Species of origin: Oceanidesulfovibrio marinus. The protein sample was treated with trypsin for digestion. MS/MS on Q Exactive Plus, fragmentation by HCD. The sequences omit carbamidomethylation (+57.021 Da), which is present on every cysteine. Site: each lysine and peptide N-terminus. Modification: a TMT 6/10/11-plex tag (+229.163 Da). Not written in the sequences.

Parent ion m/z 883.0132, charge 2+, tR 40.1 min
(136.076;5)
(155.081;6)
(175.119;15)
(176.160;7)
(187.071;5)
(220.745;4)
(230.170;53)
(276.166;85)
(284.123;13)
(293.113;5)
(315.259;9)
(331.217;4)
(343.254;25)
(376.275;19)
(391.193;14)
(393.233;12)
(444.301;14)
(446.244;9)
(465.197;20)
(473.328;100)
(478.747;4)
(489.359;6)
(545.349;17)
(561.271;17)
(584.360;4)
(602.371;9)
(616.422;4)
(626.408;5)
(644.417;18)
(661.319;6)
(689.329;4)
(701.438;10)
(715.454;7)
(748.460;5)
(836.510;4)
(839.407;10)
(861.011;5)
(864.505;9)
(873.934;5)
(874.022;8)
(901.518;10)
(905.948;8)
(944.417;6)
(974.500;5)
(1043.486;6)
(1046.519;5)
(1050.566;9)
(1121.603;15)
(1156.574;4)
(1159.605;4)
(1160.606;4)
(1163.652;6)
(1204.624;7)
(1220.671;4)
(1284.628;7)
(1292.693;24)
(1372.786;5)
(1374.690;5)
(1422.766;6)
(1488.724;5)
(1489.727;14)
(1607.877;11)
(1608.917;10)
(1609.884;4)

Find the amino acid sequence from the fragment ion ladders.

Precursor m/z 883.0132 at 2+ works out to 1764.012 Da neutral mass.

y ions in order from the C-terminus, measured from water plus a proton (19.018):
y1 376.275: +357.257 = K(+229.16)
y2 473.328: +97.053 = P
y3 602.371: +129.043 = possibly E
y4 715.454: +113.083 = L/I
y 901.518: +186.064 = possibly W, or A + D, or E + G
y 1121.603: +220.085 = possibly G + Y
y 1220.671: +99.068 = V
y 1422.766: +202.095 = possibly A + M, or T + T
The gap from the last y ion to the whole peptide (MH+) is 342.25, which corresponds to L/I with the terminal +229.16

For the b series, read from the N-terminus and start from a proton (1.007):
b1 343.254: +342.247 = L/I with the terminal +229.16
b2 444.301: +101.047 = T
b3 545.349: +101.048 = T
b4 644.417: +99.068 = V
b5 701.438: +57.021 = G
b6 864.505: +163.067 = Y
b 1050.566: +186.061 = possibly W, or A + D, or E + G
b 1163.652: +113.086 = L/I
b 1292.693: +129.041 = possibly E
From the last b ion up to MH+ less water: 454.32 = possibly K(+229.16) + P

Putting the steps together: LTTVGY[186.061 Da]L[129.041 Da]PK. This is not a full sequence. Leu and Ile weigh the same, so both are written L.

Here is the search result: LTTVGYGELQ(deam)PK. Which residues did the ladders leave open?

GE weighs 186.064, for the gap of 186.061.
Q(deam) weighs 129.043, for the gap of 129.041.
Total: 1764.007 Da calculated, 1764.012 Da from the precursor.

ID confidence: 0.99
Annotation:
| m/z | ion |
|---|---|
| 136.076 | immonium Y |
| 187.071 | GE internal |
| 230.170 | whole tag |
| 315.259 | a1+ |
| 343.254 | b1+ |
| 376.275 | y1+ |
| 444.301 | b2+ |
| 473.328 | y2+ |
| 545.349 | b3+ |
| 584.360 | y3-H2O+ |
| 602.371 | y3+ |
| 616.422 | a4+ |
| 626.408 | b4-H2O+ |
| 644.417 | b4+ |
| 701.438 | b5+ |
| 715.454 | y4+ |
| 836.510 | a6+ |
| 864.505 | b6+ |
| 901.518 | y6+ |
| 1050.566 | b8+ |
| 1121.603 | y8+ |
| 1163.652 | b9+ |
| 1220.671 | y9+ |
| 1292.693 | b10+ |
| 1422.766 | y11+ |